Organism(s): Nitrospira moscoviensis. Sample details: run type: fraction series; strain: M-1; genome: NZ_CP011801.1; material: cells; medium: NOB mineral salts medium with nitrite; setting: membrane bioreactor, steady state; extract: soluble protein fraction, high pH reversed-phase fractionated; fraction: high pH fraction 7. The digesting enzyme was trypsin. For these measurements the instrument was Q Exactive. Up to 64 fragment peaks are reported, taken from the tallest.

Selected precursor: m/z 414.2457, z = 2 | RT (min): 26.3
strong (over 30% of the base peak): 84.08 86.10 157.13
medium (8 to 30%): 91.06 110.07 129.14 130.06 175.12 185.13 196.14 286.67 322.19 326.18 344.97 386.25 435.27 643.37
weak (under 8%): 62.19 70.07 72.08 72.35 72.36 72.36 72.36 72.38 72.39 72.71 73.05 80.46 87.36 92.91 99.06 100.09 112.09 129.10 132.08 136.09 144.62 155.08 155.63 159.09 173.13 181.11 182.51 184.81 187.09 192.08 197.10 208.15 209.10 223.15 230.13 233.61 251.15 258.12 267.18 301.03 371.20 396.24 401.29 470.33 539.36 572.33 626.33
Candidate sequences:
1) AIAHLFR - 0.99
PTMs: none | Theoretical neutral mass: 826.4814 Da | Intensity explained: 35% | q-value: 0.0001 | Protein match: Glutamyl-tRNA reductase (hemA, A0A0K2GC53) | Position in protein: 97-103 | Protein's organism: Nitrospira moscoviensis | Measured neutral mass: 826.477 Da | Residues whose order the peaks leave open: A1-I2
Assignments: 175.12 [y1], 322.19 [y2], 435.27 [y3], 572.33 [y4], 286.67 [y4²⁺], 643.37 [y5], 185.13 [b2], 157.13 [a2], 86.10 [imm L/I], 110.07 [imm H], 112.09 [imm R-NH3]